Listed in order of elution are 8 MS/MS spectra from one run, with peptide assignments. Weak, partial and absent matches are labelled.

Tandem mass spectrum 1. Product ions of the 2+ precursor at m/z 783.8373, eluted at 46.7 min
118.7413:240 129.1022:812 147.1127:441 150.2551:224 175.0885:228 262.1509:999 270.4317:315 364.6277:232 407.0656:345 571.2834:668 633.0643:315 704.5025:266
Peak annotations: y2 at 262.1509, y5 at 571.2834
Top candidate: KYWNDC(+57.02)EPPDSR
Probability correct: 60%

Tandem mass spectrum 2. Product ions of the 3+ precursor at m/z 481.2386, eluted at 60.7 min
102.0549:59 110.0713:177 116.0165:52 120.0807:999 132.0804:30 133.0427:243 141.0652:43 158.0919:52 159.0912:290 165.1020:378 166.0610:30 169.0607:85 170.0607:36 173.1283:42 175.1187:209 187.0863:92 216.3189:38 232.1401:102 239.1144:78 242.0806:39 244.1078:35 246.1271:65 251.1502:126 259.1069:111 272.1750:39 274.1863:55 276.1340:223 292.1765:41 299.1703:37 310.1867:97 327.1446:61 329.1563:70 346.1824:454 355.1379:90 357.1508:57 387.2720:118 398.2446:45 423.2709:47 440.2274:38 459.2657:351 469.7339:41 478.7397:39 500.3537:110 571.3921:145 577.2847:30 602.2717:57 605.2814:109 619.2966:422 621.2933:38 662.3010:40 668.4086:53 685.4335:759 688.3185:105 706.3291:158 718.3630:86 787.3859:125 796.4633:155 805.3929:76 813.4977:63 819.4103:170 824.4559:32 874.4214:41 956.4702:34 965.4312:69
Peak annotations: a1 at 102.0549, immonium H at 110.0713, immonium C(cam) at 133.0427, y1-NH3 at 158.0919, immonium W at 159.0912, b2-H2O at 169.0607, y1 at 175.1187, y2 at 232.1401, y3-NH3 at 329.1563, y3 at 346.1824, b3-H2O at 355.1379, y4 at 459.2657, y8-H2O++ at 469.7339, y8++ at 478.7397, y5-NH3 at 602.2717, b5-H2O at 605.2814, y5 at 619.2966, b6-H2O at 706.3291, y6 at 718.3630, b7-H2O at 805.3929, y7 at 819.4103, y8 at 956.4702, b8-H2O at 965.4312
Top candidate: EGWIHTVC(+57.02)INGR
Probability correct: 99%
Modifications: carbamidomethylation on C8
Elemental formula: C62H96N20O18S
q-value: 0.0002
Protein's organism: Homo sapiens
Further peaks fit a co-eluting peptide: FQNALLVR (2+), giving y2 at 274.1863, b2 at 276.1340, y3 at 387.2720, y4 at 500.3537, y5 at 571.3921, y6 at 685.4335, y7 at 813.4977

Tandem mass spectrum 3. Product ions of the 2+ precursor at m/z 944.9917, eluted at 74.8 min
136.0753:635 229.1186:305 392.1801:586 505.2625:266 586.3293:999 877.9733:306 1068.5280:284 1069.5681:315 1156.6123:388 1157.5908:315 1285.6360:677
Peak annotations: immonium Y at 136.0753, b2 at 229.1186, b3 at 392.1801, b4 at 505.2625, b5-H2O at 586.3293, y10 at 1156.6123, y11 at 1285.6360
Top candidate: DIYLVEYSLSTSPFVR
Probability correct: 90%
Modifications: none
Elemental formula: C88H133N19O27
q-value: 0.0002
Protein's organism: Homo sapiens

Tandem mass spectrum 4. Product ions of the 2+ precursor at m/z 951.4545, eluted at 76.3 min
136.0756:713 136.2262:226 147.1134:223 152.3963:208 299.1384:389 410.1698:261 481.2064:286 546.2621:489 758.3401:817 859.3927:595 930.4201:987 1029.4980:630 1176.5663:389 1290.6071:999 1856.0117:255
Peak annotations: immonium Y at 136.0756, a2 at 299.1384, b3-H2O at 410.1698, b4-H2O at 481.2064, y4 at 546.2621, y6 at 758.3401, y7 at 859.3927, y8 at 930.4201, y9 at 1029.4980, y10 at 1176.5663, y11 at 1290.6071
Top candidate: YYTAINFVATPDEQNR
Probability correct: 90%
Modifications: none
Elemental formula: C85H124N22O28
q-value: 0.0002
Protein's organism: Homo sapiens

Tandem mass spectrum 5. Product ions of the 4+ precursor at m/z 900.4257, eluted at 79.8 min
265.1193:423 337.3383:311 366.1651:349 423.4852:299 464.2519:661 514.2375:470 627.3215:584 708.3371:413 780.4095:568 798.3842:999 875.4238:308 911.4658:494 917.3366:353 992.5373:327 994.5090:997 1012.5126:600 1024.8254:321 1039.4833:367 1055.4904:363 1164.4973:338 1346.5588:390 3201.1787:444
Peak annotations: int(TYT) at 366.1651, y4 at 464.2519, b4 at 514.2375, b5 at 627.3215, b7 at 798.3842, b8 at 911.4658, b9-H2O at 994.5090, b9 at 1012.5126, y9 at 1055.4904
Top candidate: HNVYINGITYTPVSSTNEKDM(+15.99)YSFLEDM(+15.99)GLK
Probability correct: 90%
Modifications: oxidation on M21 and oxidation on M28
Elemental formula: C158H240N38O54S2
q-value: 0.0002
Protein's organism: Homo sapiens

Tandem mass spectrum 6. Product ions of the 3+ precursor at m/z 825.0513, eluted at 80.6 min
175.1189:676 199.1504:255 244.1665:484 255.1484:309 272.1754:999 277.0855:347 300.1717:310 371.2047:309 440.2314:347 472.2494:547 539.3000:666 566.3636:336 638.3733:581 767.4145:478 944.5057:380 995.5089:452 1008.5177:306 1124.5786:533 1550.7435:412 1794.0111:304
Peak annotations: y1 at 175.1189, a2 at 272.1754, int(EM(+15.99)) at 277.0855, b2 at 300.1717, b3 at 371.2047, y3 at 440.2314, y4 at 539.3000, y5 at 638.3733, y6 at 767.4145, y8 at 995.5089, y9 at 1124.5786
Top candidate: WLAEM(+15.99)EM(+15.99)PDTLEDLEVVQHR
Probability correct: 90%
Modifications: oxidation on M5 and oxidation on M7
Elemental formula: C106H165N27O37S2
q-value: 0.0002
Protein's organism: Homo sapiens

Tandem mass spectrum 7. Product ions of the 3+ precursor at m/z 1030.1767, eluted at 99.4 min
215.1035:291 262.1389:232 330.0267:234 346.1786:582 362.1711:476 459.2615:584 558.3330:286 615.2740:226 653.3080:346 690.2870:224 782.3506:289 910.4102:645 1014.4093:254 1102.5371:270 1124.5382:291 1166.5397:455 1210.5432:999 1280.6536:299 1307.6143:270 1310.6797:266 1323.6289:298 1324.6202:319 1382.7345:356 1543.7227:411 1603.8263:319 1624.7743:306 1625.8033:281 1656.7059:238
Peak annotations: y2 at 262.1389, b3 at 346.1786, b4 at 459.2615, b5 at 558.3330, y5 at 653.3080, y6 at 782.3506, y7 at 910.4102, y10 at 1210.5432, y11 at 1323.6289, b12 at 1382.7345, y13 at 1543.7227
Top candidate: VVM(+15.99)LVIFGHC(+57.02)PLYGYISNVQEYDLDK
Probability correct: 90%
Modifications: oxidation on M3 and carbamidomethylation on C10
Elemental formula: C142H214N32O41S2
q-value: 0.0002
Protein's organism: Homo sapiens

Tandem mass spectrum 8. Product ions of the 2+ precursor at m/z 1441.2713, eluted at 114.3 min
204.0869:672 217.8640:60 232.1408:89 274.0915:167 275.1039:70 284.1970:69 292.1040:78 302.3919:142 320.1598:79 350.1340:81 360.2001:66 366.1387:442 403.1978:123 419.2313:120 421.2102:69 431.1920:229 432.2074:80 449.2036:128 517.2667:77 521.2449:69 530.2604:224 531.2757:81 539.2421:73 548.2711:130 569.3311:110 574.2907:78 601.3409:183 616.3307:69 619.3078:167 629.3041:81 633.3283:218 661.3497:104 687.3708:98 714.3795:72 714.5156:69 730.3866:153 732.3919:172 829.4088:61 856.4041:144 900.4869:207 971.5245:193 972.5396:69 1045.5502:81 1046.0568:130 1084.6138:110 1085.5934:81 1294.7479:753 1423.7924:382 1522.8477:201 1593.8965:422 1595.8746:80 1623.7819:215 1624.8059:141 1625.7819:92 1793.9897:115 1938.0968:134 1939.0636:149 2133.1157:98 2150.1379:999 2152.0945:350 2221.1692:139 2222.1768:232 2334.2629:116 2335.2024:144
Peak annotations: y2 at 232.1408, b2-H2O at 275.1039, int(VLA) at 284.1970, int(YGV) at 320.1598, b3 at 350.1340, y3 at 360.2001, int(YGVV) at 419.2313, a4 at 421.2102, b4-H2O at 431.1920, b4 at 449.2036, b5-H2O at 530.2604, b5 at 548.2711, y6 at 601.3409, b6 at 661.3497, b7-H2O at 714.3795, y7 at 730.3866, b7 at 732.3919, y9 at 900.4869, y10 at 971.5245, y11 at 1084.6138, y13 at 1294.7479, y14 at 1423.7924, y15 at 1522.8477, y16 at 1593.8965, y18 at 1793.9897, y22-NH3 at 2133.1157, y22 at 2150.1379, y23 at 2221.1692, y23 isotope at 2222.1768, y24 at 2334.2629
Top candidate: EYGVVLAPDGSTVAVEPLLAGLEAGLQGR
Probability correct: 99%
Modifications: none
Elemental formula: C128H209N33O42
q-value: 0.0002
Protein's organism: Homo sapiens

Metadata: The biological material was derived from Homo sapiens. Conditions of this sample: material: wound fluid; clinical group: fingertip amputation wound; treatment: silicone finger cap. The protease used was trypsin. The peptides were measured on Q Exactive HF.